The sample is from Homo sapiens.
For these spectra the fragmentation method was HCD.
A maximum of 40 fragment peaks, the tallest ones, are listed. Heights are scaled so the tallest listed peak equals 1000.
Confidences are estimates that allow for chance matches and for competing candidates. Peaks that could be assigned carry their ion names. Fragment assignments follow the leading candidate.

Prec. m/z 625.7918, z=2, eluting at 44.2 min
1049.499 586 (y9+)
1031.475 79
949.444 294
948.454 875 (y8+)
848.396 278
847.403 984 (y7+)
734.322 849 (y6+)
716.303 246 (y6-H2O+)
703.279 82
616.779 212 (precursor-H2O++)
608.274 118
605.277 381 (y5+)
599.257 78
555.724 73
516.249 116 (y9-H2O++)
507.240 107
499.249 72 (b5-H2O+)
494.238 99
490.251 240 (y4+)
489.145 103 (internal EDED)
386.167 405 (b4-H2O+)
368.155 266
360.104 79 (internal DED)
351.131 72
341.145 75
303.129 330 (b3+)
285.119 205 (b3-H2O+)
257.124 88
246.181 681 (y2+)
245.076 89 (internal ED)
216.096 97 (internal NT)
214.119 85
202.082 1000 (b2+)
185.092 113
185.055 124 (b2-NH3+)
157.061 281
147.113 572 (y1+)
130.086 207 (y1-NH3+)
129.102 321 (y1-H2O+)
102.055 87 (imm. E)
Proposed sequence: SNTTIEDEDVK - 99%
Monoisotopic mass: 1249.5674 Da
Precursor error: +1.3 ppm
Explained intensity: 80%
Species: Homo sapiens
Neutral mass: 1249.569 Da
Order not fixed by the main ion series: S1-N2, E8-D9